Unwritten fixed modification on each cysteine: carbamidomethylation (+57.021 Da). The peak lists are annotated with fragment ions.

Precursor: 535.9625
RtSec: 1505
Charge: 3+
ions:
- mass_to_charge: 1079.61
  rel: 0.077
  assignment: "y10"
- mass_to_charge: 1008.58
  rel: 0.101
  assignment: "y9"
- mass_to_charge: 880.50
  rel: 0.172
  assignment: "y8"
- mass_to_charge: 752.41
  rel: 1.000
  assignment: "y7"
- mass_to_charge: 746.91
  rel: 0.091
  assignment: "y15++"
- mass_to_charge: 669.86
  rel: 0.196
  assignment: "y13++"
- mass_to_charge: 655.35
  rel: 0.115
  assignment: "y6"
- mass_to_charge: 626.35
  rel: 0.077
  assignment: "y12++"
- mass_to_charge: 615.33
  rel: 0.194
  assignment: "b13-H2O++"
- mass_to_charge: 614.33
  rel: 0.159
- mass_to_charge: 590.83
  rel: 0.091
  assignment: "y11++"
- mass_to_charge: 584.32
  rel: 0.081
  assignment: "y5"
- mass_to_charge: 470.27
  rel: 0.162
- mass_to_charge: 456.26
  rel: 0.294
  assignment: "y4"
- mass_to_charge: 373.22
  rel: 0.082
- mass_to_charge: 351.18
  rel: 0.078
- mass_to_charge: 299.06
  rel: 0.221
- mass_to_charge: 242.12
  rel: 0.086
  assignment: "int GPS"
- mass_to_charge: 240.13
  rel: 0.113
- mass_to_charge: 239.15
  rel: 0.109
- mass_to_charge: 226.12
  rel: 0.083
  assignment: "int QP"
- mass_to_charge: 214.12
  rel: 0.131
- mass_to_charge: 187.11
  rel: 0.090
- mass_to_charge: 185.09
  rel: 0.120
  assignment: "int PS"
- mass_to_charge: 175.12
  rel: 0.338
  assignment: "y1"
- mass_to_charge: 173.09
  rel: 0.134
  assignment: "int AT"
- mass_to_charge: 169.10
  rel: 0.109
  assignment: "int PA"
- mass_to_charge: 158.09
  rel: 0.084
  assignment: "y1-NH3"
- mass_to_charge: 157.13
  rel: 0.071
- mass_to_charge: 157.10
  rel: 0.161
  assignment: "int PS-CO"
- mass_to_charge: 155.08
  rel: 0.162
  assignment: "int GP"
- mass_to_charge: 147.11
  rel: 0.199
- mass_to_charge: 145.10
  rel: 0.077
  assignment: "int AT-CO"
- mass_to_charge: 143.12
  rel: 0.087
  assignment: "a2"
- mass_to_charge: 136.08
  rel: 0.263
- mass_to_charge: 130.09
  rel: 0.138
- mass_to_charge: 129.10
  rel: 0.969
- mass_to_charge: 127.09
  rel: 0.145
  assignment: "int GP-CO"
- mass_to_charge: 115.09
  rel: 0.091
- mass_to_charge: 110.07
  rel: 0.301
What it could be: {"LGPSATAQKPAQPSPR": 0.99}
Modified residues: none
Formula: C69H116N22O22
Precursor mass error: +1.4 ppm
Backbone bonds with an ion: 12 of 15
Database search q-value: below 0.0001
Measured neutral mass: 1604.866 Da

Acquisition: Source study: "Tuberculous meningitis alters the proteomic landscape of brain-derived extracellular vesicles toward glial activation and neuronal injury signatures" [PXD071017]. The origin of the sample is Oryctolagus cuniculus. Sample conditions: material: brain-derived extracellular vesicles. Digestion protease: trypsin. Acquisition instrument: Orbitrap Exploris 240.